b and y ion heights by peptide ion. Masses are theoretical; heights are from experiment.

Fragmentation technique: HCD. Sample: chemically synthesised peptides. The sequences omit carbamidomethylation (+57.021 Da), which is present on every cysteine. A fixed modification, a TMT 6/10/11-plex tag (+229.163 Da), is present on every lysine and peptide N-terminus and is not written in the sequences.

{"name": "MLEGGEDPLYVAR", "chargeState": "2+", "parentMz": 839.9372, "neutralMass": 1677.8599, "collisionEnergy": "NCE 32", "productMz": [175.119, 246.156, 345.224, 361.211, 474.295, 508.288, 603.337, 660.359, 717.380, 718.425, 833.452, 846.423, 961.450, 1019.516, 1058.503, 1076.537, 1171.587, 1205.580, 1318.664, 1334.650, 1433.718, 1504.755], "relInt": [120, 20, 20, 180, 100, 20, 130, 30, 30, 999, 30, 60, 639, 20, 10, 80, 70, 60, 70, 20, 10, 20], "annotation": ["y1", "y2", "y3", "b1", "b2", "y4", "b3", "b4", "b5", "y6", "y7", "b6", "b7", "y9", "b8", "y10", "b9", "y11", "y12", "b10", "b11", "b12"]}

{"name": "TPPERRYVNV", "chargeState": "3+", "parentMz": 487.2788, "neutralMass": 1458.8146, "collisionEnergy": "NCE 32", "productMz": [118.086, 232.129, 331.218, 403.735, 565.319, 614.854, 654.366], "relInt": [100, 200, 500, 999, 300, 100, 400], "annotation": ["y1", "y2", "b1", "y6²⁺", "b7²⁺", "b8²⁺", "b4"]}

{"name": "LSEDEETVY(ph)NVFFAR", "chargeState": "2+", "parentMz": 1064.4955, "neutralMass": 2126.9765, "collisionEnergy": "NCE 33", "productMz": [175.119, 246.156, 343.254, 393.224, 430.286, 540.293, 559.329, 639.361, 674.356, 753.404, 803.398, 932.441, 996.434, 1033.489, 1095.502, 1132.557, 1196.550, 1325.593, 1454.635, 1489.630, 1569.662, 1588.698, 1785.737, 1953.872], "relInt": [460, 190, 999, 270, 240, 210, 220, 80, 719, 70, 190, 320, 160, 270, 110, 200, 160, 70, 190, 110, 100, 70, 180, 70], "annotation": ["y1", "y2", "b1", "y3", "b2", "y4", "b3", "y5", "b4", "y6", "b5", "b6", "y7", "b7", "y8", "b8", "y9", "y10", "y11", "b10", "y12", "b11", "y14", "b14"]}

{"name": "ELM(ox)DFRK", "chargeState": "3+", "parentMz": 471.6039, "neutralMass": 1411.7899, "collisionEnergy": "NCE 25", "productMz": [340.226, 359.213, 376.276, 734.359], "relInt": [999, 10, 20, 230], "annotation": ["y3²⁺", "b1", "y1", "b4"]}

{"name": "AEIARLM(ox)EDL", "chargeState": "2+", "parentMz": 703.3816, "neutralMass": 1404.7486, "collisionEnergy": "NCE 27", "productMz": [132.102, 247.129, 301.207, 376.171, 385.740, 430.250, 442.282, 515.799, 543.334, 580.321, 614.371, 637.834, 863.429, 976.513, 1105.556], "relInt": [20, 30, 120, 30, 70, 160, 20, 40, 60, 170, 70, 999, 20, 20, 30], "annotation": ["y1", "y2", "b1", "y3", "b5²⁺", "b2", "b6²⁺", "b7²⁺", "b3", "b8²⁺", "b4", "b9²⁺", "y7", "y8", "y9"]}

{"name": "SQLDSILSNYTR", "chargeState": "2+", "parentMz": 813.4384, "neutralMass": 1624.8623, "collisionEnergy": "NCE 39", "productMz": [175.119, 276.167, 317.202, 439.230, 445.261, 553.273, 558.345, 640.305, 673.372, 753.389, 760.404, 866.473, 873.488, 953.505, 986.572, 1068.532, 1073.604, 1181.616, 1187.647, 1309.675, 1350.710, 1451.758], "relInt": [792, 126, 562, 103, 586, 92, 218, 161, 999, 161, 746, 92, 609, 941, 241, 207, 92, 161, 103, 103, 34, 115], "annotation": ["y1", "y2", "b1", "y3", "b2", "y4", "b3", "y5", "b4", "y6", "b5", "y7", "b6", "y8", "b7", "y9", "b8", "y10", "b9", "y11", "b10", "b11"]}

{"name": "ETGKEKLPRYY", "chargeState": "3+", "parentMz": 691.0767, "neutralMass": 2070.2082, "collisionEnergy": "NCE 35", "productMz": [182.081, 359.213, 437.774, 460.260, 501.246, 502.295, 534.824, 598.298, 680.924, 711.382, 737.466, 777.974, 785.992, 806.485, 857.009, 874.540, 1003.582, 1068.640, 1197.683], "relInt": [154, 999, 179, 231, 51, 538, 512, 947, 666, 282, 512, 205, 333, 358, 691, 77, 179, 307, 102], "annotation": ["y1", "b1", "b4²⁺", "b2", "y3", "b5²⁺", "y6²⁺", "y4", "b6²⁺", "y5", "b7²⁺", "y8²⁺", "b8²⁺", "y9²⁺", "y10²⁺", "b4", "b5", "y6", "y7"]}

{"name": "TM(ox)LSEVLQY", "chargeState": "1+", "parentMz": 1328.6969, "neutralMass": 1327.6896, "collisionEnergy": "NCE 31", "productMz": [310.140, 331.218, 478.253, 591.337, 678.369, 807.412, 906.480, 1019.564, 1147.623], "relInt": [19, 245, 245, 207, 226, 961, 999, 659, 339], "annotation": ["y2", "b1", "b2", "b3", "b4", "b5", "b6", "b7", "b8"]}